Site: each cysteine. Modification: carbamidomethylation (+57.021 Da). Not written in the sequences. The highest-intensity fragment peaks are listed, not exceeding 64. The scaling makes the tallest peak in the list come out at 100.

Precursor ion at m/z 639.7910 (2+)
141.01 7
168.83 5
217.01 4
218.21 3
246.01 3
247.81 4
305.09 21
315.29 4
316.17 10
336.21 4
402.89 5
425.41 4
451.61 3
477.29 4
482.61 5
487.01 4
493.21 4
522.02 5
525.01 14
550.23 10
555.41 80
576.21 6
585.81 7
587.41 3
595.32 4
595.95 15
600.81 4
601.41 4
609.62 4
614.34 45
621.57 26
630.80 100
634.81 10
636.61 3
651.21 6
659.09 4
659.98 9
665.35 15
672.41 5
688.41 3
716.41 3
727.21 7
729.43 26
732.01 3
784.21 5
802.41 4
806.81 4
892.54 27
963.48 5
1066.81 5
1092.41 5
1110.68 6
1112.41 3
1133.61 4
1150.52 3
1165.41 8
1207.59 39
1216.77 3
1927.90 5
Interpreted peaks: 305.09 [y3 +SAK] | 477.29 [y5 +GD] | 614.34 [y6 +H] | 729.43 [y7 +D] | 892.54 [y8 +Y] | 963.48 [y9 +A] | 1110.68 [y10 +F] | 555.41 [y10^2+] | 1207.59 [y11 +P] | 316.17 [b3 +APF] | 550.23 [b5 +AY] | 665.35 [b6 +D] | 802.41 [b7 +H] | 1092.41 [y10-18] | 595.32 [y11-18^2+] | 141.01 [a2] | 630.80 [parent-18^2+]
Best hit: APFAYDHGDSAK
Posterior probability: 99%
Other possibilities: none
Chemical formula: C57H79N15O19
Precursor mass error: -0.2 ppm
Cleavages seen: 8 of 11
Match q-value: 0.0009
Organism: Desulfonema magnum
Observed mass: 1277.567 Da
Residues the ladder does not order: G8-D9, S10-K12

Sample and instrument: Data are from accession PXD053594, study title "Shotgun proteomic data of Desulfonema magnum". This one is from Desulfonema magnum str. Montpellier. Sample conditions: material: cells; medium: 4-hydroxybenzoate; extract: whole-cell lysate, in-solution tryptic digest (shotgun). Enzyme: trypsin. Spectra from Bruker Daltonics amaZon series. The fragment scans are low resolution (about ±0.5 m/z).